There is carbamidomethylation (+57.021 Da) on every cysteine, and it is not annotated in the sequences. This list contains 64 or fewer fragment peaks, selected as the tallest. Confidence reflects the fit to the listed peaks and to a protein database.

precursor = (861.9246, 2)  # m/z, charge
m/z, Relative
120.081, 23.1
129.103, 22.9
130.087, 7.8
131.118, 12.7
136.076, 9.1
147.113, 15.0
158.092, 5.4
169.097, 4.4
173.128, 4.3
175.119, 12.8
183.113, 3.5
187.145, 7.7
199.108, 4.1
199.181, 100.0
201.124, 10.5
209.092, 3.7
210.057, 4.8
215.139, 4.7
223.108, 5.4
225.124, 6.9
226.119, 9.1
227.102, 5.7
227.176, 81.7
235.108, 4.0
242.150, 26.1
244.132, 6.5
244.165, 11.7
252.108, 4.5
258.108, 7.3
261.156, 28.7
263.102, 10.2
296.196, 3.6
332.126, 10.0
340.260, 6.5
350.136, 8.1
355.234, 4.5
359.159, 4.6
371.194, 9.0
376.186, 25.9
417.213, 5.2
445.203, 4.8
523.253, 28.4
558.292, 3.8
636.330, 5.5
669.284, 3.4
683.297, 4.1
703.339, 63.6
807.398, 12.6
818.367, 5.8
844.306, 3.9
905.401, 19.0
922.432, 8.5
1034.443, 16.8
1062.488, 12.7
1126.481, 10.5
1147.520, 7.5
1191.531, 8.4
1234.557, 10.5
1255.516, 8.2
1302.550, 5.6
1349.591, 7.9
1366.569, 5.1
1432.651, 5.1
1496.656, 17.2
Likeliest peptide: LILQEGM(+15.99)DGNIFDNK 99%
Calculated mass: 1721.8294 Da
Error: +3.0 ppm
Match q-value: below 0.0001
Protein: HEAT repeat-containing protein 1 homolog (toe-1, Q23495)
Protein positions: 397-411
Observed mass: 1721.835 Da
Ion assignments: imm. F 120.081, y1-H2O 129.103, y1-NH3 130.087, y1 147.113, a2 199.181, b2 227.176, internal FD-CO 235.108, internal LQ 242.150, y2-NH3 244.132, internal QE 258.108, y2 261.156, internal FD 263.102, b3 340.260, internal ILQ 355.234, y3-NH3 359.159, internal LQE 371.194, y3 376.186, y4 523.253, y5 636.330, y12-H2O++ 683.297, y7 807.398, y8-NH3 905.401, y8 922.432, y10-CH4SO 1062.488, y10 1126.481, y11-CH4SO 1191.531, y11 1255.516, y12-NH3 1366.569, y13 1496.656

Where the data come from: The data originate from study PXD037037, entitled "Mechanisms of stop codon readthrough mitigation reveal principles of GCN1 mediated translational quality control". The study's record names Caenorhabditis elegans and Homo sapiens. Protein digestion was performed with trypsin. The mass spectrometer used was Q Exactive HF, with HCD as the fragmentation method.